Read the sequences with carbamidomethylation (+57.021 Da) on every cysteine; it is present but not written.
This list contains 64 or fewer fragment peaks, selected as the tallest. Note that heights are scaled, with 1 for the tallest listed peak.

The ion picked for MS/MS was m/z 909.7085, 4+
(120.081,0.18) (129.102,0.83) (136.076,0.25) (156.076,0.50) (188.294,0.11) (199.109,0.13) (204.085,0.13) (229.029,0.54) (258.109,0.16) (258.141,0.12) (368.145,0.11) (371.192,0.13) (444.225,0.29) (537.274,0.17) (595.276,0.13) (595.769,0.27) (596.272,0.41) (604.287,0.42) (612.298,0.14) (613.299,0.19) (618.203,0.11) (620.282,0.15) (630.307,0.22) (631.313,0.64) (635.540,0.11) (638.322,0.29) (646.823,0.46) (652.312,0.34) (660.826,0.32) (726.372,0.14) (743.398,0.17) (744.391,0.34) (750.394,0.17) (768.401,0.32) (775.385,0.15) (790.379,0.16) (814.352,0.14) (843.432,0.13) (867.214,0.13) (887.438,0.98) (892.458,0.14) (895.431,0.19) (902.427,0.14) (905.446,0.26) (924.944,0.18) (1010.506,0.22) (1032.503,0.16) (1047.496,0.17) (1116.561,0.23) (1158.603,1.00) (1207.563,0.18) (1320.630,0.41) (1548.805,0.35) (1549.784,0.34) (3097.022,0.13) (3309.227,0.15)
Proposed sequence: KEDSKLDYNNIPTVVFSHPPIGTVGLTEDEAIH, probability 90%
Modifications: none; Chemical formula: C162H251N41O54; Bond coverage: 8 of 32; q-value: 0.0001; Species: Homo sapiens; Precursor neutral mass: 3634.805 Da
What each peak is: 120.08 -> imm. F, 136.08 -> imm. Y, 156.08 -> y1, 258.14 -> b2, 595.28 -> b10-H2O(2+), 595.77 -> b10-NH3(2+), 604.29 -> b10(2+), 612.30 -> y12-H2O(2+), 652.31 -> b11-NH3(2+), 660.83 -> b11(2+), 726.37 -> y14(2+), 814.35 -> y7, 843.43 -> y16(2+), 905.45 -> precursor-NH3(4+), 1158.60 -> y22(2+), 1207.56 -> b10, 1320.63 -> b11, 1548.81 -> y15

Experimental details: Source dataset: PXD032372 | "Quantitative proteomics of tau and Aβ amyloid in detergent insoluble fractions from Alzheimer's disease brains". Sample: Homo sapiens. Sample conditions: material: frontal cortex; clinical group: Alzheimer's disease. Protease for the digest: Lys-N. Fragmentation: HCD; instrument: Orbitrap Eclipse.